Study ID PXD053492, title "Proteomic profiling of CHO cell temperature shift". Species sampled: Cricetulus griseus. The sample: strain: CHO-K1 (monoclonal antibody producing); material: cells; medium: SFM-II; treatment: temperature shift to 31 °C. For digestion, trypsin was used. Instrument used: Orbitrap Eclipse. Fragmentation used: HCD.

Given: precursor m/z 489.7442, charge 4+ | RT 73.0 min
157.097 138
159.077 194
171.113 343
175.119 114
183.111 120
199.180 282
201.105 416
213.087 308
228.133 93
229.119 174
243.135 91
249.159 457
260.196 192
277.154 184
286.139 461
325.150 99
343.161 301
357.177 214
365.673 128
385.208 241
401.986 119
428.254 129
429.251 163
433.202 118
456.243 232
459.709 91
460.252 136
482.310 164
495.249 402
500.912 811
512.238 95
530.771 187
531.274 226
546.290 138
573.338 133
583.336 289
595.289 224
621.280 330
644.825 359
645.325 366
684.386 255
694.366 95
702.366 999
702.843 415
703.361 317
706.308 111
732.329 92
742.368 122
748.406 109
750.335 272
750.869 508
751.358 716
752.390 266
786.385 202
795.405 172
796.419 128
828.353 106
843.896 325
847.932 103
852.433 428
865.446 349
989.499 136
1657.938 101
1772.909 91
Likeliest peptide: VGIDAPDVEAHGPDWHLK (almost certain, 99%)
Formula: C88H130N24O27 | Monoisotopic mass: 1954.9537 Da | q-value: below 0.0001 | Species: Cricetulus griseus | Residues the ladder does not order: V1-G2, P6-D7, P13-D14, W15-H16, L17-K18
Explained peaks:
157.097 138 <b2>
159.077 194 <unassigned>
171.113 343 <unassigned>
175.119 114 <unassigned>
183.111 120 <unassigned>
199.180 282 <unassigned>
201.105 416 <unassigned>
213.087 308 <unassigned>
228.133 93 <unassigned>
229.119 174 <unassigned>
243.135 91 <unassigned>
249.159 457 <unassigned>
260.196 192 <y2>
277.154 184 <unassigned>
286.139 461 <int(GID)>
325.150 99 <unassigned>
343.161 301 <unassigned>
357.177 214 <int(GIDA)>
365.673 128 <unassigned>
385.208 241 <b4>
401.986 119 <unassigned>
428.254 129 <unassigned>
429.251 163 <unassigned>
433.202 118 <unassigned>
456.243 232 <b5>
459.709 91 <unassigned>
460.252 136 <unassigned>
482.310 164 <unassigned>
495.249 402 <y8(2+)>
500.912 811 <y13(3+)>
512.238 95 <int(PDVEA)>
530.771 187 <y9(2+)>
531.274 226 <y9(2+) M+1>
546.290 138 <unassigned>
573.338 133 <unassigned>
583.336 289 <y4>
595.289 224 <y10(2+)>
621.280 330 <unassigned>
644.825 359 <y11(2+)>
645.325 366 <y11(2+) M+1>
684.386 255 <unassigned>
694.366 95 <unassigned>
702.366 999 <unassigned>
702.843 415 <unassigned>
703.361 317 <unassigned>
706.308 111 <unassigned>
732.329 92 <unassigned>
742.368 122 <unassigned>
748.406 109 <unassigned>
750.335 272 <unassigned>
750.869 508 <y13(2+)>
751.358 716 <unassigned>
752.390 266 <unassigned>
786.385 202 <y14(2+)>
795.405 172 <y6>
796.419 128 <unassigned>
828.353 106 <unassigned>
843.896 325 <y15(2+)>
847.932 103 <unassigned>
852.433 428 <y7>
865.446 349 <unassigned>
989.499 136 <y8>
1657.938 101 <unassigned>
1772.909 91 <unassigned>